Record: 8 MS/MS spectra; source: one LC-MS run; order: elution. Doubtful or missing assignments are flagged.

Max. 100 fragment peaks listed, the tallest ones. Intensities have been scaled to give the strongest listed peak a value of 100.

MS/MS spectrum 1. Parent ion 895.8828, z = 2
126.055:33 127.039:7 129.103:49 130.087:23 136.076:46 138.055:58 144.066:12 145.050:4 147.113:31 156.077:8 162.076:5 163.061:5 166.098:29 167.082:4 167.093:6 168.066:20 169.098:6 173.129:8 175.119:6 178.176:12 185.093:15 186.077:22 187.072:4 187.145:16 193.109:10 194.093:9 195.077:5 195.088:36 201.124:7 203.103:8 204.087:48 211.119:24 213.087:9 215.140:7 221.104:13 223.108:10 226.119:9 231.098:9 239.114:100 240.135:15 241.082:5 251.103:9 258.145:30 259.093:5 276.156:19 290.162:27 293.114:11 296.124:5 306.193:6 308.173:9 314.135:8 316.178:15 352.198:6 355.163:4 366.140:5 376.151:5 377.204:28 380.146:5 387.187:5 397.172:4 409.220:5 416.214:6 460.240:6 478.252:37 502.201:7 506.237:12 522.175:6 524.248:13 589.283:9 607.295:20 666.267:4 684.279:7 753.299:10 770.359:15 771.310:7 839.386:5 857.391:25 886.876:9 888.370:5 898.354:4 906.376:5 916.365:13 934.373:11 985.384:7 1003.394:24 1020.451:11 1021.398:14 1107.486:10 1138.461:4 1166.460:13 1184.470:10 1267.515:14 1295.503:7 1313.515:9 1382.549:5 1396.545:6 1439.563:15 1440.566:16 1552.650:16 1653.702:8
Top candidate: HTLGDC[+57.0215]SYSYETTEK 99%
Modifications: carbamidomethylation on C6
Mass error: +2.5 ppm
Bond coverage: 14 of 14
Protein match: Microtubule-associated protein 1B (Map1b, P14873)
Explained peaks: 129.10 = y1-H2O, 130.09 = y1-NH3, 136.08 = imm Y, 147.11 = y1, 185.09 = int TT-H2O, 187.15 = int TL-CO, 203.10 = int TT, 211.12 = a2, 213.09 = int ET-H2O, 215.14 = int TL, 221.10 = b2-H2O, 223.11 = int SY-CO, 231.10 = int ET, 239.11 = b2, 251.10 = int SY, 258.15 = y2-H2O, 276.16 = y2, 293.11 = int YE, 352.20 = b3, 377.20 = y3, 380.15 = int SYE, 387.19 = int TLGD, 409.22 = b4, 460.24 = y4-H2O, 478.25 = y4, 502.20 = b9-H2O²⁺, 506.24 = b5-H2O, 524.25 = b5, 589.28 = y5-H2O, 607.30 = y5, 666.27 = b6-H2O, 684.28 = b6, 753.30 = b7-H2O, 770.36 = y6, 771.31 = b7, 839.39 = y7-H2O, 857.39 = y7, 886.88 = precursor-H2O²⁺, 906.38 = a8, 916.37 = b8-H2O, 934.37 = b8, 1003.39 = b9-H2O, 1020.45 = y8, 1021.40 = b9, 1107.49 = y9, 1166.46 = b10-H2O, 1184.47 = b10, 1267.52 = y10, 1295.50 = b11-H2O, 1313.52 = b11, 1382.55 = y11, 1396.55 = b12-H2O, 1439.56 = y12, 1440.57 = y12 iso1, 1552.65 = y13, 1653.70 = y14

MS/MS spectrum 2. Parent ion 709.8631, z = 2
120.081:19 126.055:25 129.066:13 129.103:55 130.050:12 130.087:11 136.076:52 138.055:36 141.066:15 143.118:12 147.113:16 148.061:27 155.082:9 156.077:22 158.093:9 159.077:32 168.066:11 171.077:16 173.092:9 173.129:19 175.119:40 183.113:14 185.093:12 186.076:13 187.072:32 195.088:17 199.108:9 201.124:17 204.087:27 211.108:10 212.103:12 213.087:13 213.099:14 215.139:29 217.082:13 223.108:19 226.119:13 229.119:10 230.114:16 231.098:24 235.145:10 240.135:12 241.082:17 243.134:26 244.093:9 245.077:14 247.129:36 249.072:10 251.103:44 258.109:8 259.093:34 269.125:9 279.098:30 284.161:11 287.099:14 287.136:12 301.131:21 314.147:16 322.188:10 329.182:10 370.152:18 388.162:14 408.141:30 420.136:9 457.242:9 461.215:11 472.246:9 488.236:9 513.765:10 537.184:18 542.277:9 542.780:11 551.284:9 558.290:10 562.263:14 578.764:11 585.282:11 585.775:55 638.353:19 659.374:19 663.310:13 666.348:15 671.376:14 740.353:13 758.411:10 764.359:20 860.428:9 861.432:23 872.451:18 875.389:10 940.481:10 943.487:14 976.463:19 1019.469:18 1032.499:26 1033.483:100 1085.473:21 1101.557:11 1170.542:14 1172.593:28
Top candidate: KAEGATLSNATGAVE 99%
Modifications: none
Mass error: +4.8 ppm
Bond coverage: 10 of 14
Protein match: Protein kinase C and casein kinase substrate in neurons protein 1 (Pacsin1, Q61644)
Explained peaks: 130.05 = y1-H2O, 148.06 = y1, 183.11 = b2-NH3, 229.12 = y2-H2O, 247.13 = y2, 329.18 = b3, 457.24 = b5, 472.25 = b10²⁺, 513.77 = b11-H2O²⁺, 542.28 = b12-H2O²⁺, 542.78 = b12-H2O²⁺ iso1, 551.28 = b12²⁺, 558.29 = b6, 671.38 = b7, 758.41 = b8, 861.43 = y9, 872.45 = b9, 943.49 = b10, 1101.56 = b12, 1172.59 = b13

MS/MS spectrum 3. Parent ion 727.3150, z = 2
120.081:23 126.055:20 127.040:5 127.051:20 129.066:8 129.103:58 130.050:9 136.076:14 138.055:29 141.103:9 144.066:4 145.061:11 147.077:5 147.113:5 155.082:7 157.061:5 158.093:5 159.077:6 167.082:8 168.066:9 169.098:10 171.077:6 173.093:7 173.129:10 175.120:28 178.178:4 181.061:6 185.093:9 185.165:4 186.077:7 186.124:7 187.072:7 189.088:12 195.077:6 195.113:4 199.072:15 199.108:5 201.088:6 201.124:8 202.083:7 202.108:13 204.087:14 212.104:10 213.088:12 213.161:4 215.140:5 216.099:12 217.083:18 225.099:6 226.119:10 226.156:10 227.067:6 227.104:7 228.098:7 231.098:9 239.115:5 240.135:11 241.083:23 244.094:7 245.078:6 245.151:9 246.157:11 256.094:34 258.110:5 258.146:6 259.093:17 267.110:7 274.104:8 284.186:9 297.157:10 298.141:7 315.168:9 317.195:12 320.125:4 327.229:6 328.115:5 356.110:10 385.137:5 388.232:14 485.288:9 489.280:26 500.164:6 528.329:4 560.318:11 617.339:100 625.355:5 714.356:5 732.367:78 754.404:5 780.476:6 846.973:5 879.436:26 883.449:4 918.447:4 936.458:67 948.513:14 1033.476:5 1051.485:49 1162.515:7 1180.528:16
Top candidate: GSEEDGFDGATAAAR 99%
Modifications: none
Mass error: +2.6 ppm
Bond coverage: 13 of 14
Explained peaks: 120.08 = imm F, 127.05 = b2-H2O, 129.07 = int GA, 145.06 = b2, 155.08 = int AT-H2O, 158.09 = y1-NH3, 173.09 = int AT, 175.12 = y1, 189.09 = int SE-CO, 199.07 = int SE-H2O, 217.08 = int SE, 227.07 = int ED-H2O, 231.10 = int EE-CO, 241.08 = int EE-H2O, 244.09 = int DGA, 245.08 = int ED, 246.16 = y2, 256.09 = b3-H2O, 259.09 = int EE, 274.10 = b3, 315.17 = int ATAA, 317.20 = y3, 320.13 = int DGF, 385.14 = b4-H2O, 388.23 = y4, 489.28 = y5, 500.16 = b5-H2O, 560.32 = y6, 617.34 = y7, 714.36 = y8-H2O, 732.37 = y8, 879.44 = y9, 918.45 = y10-H2O, 936.46 = y10, 1033.48 = y11-H2O, 1051.49 = y11, 1162.52 = y12-H2O, 1180.53 = y12

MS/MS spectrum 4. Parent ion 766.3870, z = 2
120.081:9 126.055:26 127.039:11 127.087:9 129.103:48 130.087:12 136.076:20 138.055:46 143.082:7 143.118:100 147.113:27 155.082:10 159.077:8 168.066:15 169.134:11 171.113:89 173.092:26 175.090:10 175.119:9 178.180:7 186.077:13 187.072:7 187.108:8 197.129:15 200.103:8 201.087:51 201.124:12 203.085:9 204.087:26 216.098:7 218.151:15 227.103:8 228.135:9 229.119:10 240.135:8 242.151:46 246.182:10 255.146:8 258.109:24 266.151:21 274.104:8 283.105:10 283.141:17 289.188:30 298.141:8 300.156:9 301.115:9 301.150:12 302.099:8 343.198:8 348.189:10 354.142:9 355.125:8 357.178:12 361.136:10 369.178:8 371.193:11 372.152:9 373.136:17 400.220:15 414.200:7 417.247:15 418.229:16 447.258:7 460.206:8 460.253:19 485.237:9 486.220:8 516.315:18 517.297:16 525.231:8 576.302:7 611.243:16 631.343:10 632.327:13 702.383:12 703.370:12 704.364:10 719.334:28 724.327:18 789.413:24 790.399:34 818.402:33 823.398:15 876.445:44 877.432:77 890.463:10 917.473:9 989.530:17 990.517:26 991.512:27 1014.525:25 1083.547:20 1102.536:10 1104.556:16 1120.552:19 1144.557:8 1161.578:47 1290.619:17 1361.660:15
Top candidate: AVAQ[+0.9840]GN[+0.9840]LSSADVQAAK 70%; else AVAQ[+0.9840]GNLSSADVQ[+0.9840]AAK 30%
Same sequence; the site is what is uncertain.
Protein match: Cytochrome b-c1 complex subunit 2, mitochondrial (Uqcrc2, Q9DB77)
Explained peaks for the first candidate: 129.10 = y1-H2O, 130.09 = y1-NH3, 143.12 = a2, 147.11 = y1, 171.11 = b2, 201.12 = y2-NH3, 218.15 = y2, 242.15 = b3, 258.11 = int AQ[+0.9840]G, 274.10 = int SAD, 289.19 = y3, 300.16 = int VAQ[+0.9840], 302.10 = int Q[+0.9840]GN[+0.9840], 343.20 = a4, 357.18 = int VAQ[+0.9840]G, 361.14 = int SSAD, 371.19 = b4, 373.14 = int AQ[+0.9840]GN[+0.9840], 400.22 = y4-NH3, 414.20 = int ADVQ, 417.25 = y4, 516.32 = y5, 525.23 = b6-H2O, 631.34 = y6, 702.38 = y7, 789.41 = y8, 876.45 = y9, 989.53 = y10, 1104.56 = y11, 1144.56 = y12-NH3, 1161.58 = y12, 1290.62 = y13, 1361.66 = y14

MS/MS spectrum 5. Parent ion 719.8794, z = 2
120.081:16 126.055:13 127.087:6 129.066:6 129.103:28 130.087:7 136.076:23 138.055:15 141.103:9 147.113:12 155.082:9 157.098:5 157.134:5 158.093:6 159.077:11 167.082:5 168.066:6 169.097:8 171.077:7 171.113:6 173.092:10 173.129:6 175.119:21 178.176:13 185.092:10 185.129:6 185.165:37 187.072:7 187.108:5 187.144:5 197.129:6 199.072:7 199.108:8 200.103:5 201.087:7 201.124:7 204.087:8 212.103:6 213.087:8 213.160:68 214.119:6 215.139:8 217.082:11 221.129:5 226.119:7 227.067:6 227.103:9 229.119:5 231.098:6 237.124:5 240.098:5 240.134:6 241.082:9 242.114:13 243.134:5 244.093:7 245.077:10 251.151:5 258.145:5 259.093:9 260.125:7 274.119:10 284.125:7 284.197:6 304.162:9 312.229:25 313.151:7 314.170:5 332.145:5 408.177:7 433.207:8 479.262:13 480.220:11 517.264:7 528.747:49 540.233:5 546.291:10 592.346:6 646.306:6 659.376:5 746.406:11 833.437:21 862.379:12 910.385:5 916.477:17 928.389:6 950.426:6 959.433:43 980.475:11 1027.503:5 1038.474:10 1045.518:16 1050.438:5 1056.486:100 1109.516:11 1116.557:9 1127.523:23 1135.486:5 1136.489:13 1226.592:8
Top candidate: VLVAPPSEEAN[-17.0265]TTK 65%
Explained peaks: 129.10 = y1-H2O, 130.09 = y1-NH3, 147.11 = y1, 185.17 = a2, 213.16 = b2, 284.20 = int LVA, 312.23 = b3, 480.22 = y9²⁺, 517.26 = y5, 528.75 = y10²⁺, 540.23 = int PPSEE, 646.31 = y6, 862.38 = y8, 959.43 = y9, 1038.47 = y10-H2O, 1056.49 = y10, 1109.52 = y11-H2O, 1127.52 = y11, 1226.59 = y12

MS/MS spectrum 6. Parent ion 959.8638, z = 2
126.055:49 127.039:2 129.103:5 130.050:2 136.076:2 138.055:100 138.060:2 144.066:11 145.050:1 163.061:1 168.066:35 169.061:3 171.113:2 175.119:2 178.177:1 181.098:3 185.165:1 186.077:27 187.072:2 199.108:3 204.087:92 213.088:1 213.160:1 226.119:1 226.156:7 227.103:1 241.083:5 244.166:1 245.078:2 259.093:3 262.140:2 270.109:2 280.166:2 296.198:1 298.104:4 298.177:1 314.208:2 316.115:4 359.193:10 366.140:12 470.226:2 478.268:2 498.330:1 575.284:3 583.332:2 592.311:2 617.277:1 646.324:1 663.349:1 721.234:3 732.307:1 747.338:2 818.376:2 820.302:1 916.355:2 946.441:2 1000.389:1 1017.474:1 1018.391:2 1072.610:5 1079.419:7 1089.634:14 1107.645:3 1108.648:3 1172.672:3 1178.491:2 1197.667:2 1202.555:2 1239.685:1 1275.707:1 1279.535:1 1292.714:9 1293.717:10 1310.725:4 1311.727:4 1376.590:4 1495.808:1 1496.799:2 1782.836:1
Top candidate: EGEEPTVYS[+79.9663]DDEEPKD 90%
Modifications: phosphorylation on S9
Mass error: +4.7 ppm
Bond coverage: 6 of 15
Protein match: Membrane-associated progesterone receptor component 1 (Pgrmc1, O55022)
Explained peaks: 136.08 = imm Y, 169.06 = b2-H2O, 187.07 = b2, 262.14 = y2, 298.10 = b3-H2O, 316.12 = b3, 359.19 = y3, 470.23 = y4-H2O, 617.28 = y5, 732.31 = y6, 916.36 = y8-H3PO4, 1079.42 = y9-H3PO4, 1178.49 = y10-H3PO4, 1279.54 = y11-H3PO4, 1376.59 = y12-H3PO4

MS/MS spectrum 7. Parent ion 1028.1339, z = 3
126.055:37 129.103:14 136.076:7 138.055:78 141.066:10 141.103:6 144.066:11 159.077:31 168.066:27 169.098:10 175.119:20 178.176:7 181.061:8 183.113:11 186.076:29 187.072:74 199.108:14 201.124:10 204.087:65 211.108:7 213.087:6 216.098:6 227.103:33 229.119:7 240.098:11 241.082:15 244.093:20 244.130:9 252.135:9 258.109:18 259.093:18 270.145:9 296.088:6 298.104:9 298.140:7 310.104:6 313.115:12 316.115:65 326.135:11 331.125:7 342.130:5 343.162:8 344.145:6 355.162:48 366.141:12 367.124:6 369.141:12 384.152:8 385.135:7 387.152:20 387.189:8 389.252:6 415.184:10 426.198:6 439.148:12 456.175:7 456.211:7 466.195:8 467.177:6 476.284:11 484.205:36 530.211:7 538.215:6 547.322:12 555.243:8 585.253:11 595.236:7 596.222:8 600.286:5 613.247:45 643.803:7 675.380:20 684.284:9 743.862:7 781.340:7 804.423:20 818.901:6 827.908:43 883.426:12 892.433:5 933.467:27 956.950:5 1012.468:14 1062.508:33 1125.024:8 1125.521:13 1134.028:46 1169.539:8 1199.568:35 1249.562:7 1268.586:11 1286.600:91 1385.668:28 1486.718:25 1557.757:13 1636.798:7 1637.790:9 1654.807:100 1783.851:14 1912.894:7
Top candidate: GEEVDQSAPEQEQ[+0.9840]PATVSHEEEQASTIR 99%
Modifications: deamidation on Q13
Mass error: +4.9 ppm
Bond coverage: 22 of 27
Protein match: Band 4.1-like protein 3 (Epb41l3, Q9WV92)
Explained peaks: 141.10 = int AP-CO, 159.08 = a2, 169.10 = int AP, 175.12 = y1, 183.11 = int TV-H2O, 187.07 = b2, 199.11 = int PE-CO, 201.12 = int TV, 211.11 = int EV-H2O, 216.10 = int QS, 227.10 = int PE, 229.12 = int EV, 240.10 = int EQ-H2O, 241.08 = int EE-H2O, 244.09 = int DQ, 252.14 = int PAT-H2O, 258.11 = int EQ, 259.09 = int EE, 270.15 = int PAT, 298.10 = b3-H2O, 298.14 = int APE, 313.12 = int DQS-H2O, 316.12 = b3, 326.14 = int EVD-H2O, 331.13 = int DQS, 343.16 = int VDQ, 344.15 = int EVD, 355.16 = int PEQ, 369.14 = int EQE-H2O, 387.15 = int EQE, 387.19 = a4, 389.25 = y3, 415.18 = b4, 426.20 = int APEQ, 476.28 = y4, 484.21 = int PEQE, 530.21 = b5, 547.32 = y5, 600.29 = y10²⁺, 613.25 = int PEQEQ[+0.9840], 643.80 = y11²⁺, 675.38 = y6, 743.86 = y13²⁺, 804.42 = y7, 818.90 = y15-H2O²⁺, 827.91 = y15²⁺, 883.43 = y16-H2O²⁺, 892.43 = y16²⁺, 933.47 = y8, 956.95 = y17²⁺, 1012.47 = y18-NH3²⁺, 1062.51 = y9, 1125.02 = y20-H2O²⁺, 1125.52 = y20-NH3²⁺, 1134.03 = y20²⁺, 1169.54 = y21²⁺, 1199.57 = y10, 1268.59 = y11-H2O, 1286.60 = y11, 1385.67 = y12, 1486.72 = y13, 1557.76 = y14, 1636.80 = y15-H2O, 1637.79 = y15-NH3, 1654.81 = y15, 1783.85 = y16, 1912.89 = y17

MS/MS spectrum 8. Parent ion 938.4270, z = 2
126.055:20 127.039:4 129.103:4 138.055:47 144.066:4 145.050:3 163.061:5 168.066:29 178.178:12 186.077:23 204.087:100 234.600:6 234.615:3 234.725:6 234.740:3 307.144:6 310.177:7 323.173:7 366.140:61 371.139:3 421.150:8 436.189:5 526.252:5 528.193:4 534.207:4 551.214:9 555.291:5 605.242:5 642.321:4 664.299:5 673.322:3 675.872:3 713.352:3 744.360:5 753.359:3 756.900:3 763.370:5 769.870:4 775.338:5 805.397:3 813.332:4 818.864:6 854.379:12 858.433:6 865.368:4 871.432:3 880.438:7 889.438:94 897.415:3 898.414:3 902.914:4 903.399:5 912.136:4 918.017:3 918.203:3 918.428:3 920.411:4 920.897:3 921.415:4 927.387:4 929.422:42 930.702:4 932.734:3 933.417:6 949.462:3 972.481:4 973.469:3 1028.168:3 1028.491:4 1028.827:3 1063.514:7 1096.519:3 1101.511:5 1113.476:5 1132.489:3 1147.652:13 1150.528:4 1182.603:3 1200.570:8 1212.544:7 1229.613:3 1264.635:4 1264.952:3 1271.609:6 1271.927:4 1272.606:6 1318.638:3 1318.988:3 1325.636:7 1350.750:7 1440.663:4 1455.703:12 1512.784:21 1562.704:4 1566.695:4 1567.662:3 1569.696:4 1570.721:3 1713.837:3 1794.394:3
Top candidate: APAT[+79.9663]PEKEEVAFSEYK 98%
Modifications: phosphorylation on T4
Mass error: +2.9 ppm
Bond coverage: 12 of 15
Protein match: Microtubule-associated protein 2 (Map2, P20357)
Explained peaks: 129.10 = y1-H2O, 310.18 = y2, 323.17 = b4-H3PO4, 421.15 = b4, 526.25 = y4, 673.32 = y5, 744.36 = y6, 769.87 = y13-H3PO4²⁺, 775.34 = b7, 805.40 = y14-H3PO4²⁺, 818.86 = y13²⁺, 854.38 = y14²⁺, 865.37 = b15²⁺, 889.44 = precursor-H3PO4²⁺, 902.91 = y15²⁺, 929.42 = precursor-H2O²⁺, 972.48 = y8, 1101.51 = y9, 1132.49 = b10, 1229.61 = y10, 1455.70 = y12, 1566.70 = b14

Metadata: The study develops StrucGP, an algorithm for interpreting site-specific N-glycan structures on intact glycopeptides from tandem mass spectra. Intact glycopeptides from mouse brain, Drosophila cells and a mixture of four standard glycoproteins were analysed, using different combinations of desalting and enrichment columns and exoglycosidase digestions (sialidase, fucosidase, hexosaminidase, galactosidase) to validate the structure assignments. Sample details: organism: Mus musculus; material: brain; treatment: sialidase. Proteolysis was carried out with trypsin. The fragmentation method was HCD, and the measurements were made on Orbitrap Fusion Lumos.